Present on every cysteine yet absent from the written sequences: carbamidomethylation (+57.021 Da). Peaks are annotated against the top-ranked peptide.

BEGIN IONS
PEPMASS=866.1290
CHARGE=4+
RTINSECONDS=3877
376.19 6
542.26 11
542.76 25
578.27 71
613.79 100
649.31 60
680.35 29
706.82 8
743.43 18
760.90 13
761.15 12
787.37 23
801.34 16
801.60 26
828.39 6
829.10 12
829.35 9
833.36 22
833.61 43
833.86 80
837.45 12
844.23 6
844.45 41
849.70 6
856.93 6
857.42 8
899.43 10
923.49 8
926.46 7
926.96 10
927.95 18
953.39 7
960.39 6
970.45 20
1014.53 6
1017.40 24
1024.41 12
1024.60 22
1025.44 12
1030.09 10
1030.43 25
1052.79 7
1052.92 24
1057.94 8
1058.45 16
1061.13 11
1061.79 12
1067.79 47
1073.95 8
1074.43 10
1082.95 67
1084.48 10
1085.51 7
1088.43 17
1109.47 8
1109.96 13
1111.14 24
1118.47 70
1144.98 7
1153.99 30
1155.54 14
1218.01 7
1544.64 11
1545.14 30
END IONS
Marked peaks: 1025.44: y18++, 1082.95: y19++ +D, 1118.47: y20++ +A, 1153.99: y21++ +A, 1218.01: y23++ +GA, 542.26: b6+, 828.39: b10+, 899.43: b11+ +A, 970.45: b12+ +A, 1155.54: b15+ +GGA, 1544.64: b33++, 857.42: y7-NH3+, 1073.95: y19-H2O++, 1074.43: y19-NH3++, 1109.47: y20-H2O++, 1109.96: y20-NH3++, 1144.98: y21-H2O++, 1545.14: b33++ isotope
Shortlist:
- AGEGVQGSAAAAGGAAADDDDEEVDDSGVEQKDIEL, 90%
Modified residues: none | Calculated monoisotopic mass: 3460.4874 Da | Precursor mass error: -0.1 ppm | Share of listed intensity explained: 26% | From protein: NAC-A/B domain-containing protein (CHLRE_15g635600v5, A0A2K3CWF7) | Taxon: Chlamydomonas reinhardtii | Measured neutral mass: 3460.487 Da

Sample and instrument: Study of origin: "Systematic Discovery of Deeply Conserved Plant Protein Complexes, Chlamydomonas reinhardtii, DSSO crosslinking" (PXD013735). The sample was obtained from Chlamydomonas reinhardtii. Co-fractionation and crosslinking mass spectrometry to discover conserved protein complexes in Chlamydomonas reinhardtii. A native cell extract was separated by size exclusion chromatography. Each fraction was crosslinked with DSSO and digested with trypsin or chymotrypsin, and each digest was run twice. Conditions of this sample: run type: fraction series; strain: UTEX 90; material: whole-cell native extract; treatment: DSSO crosslinking (0.5 mM, 1 hour); extract: size exclusion chromatography fraction of native extract; fraction: SEC fraction 16. Digest: chymotrypsin. Fragment spectra were generated by CID and measured on Orbitrap Fusion Lumos.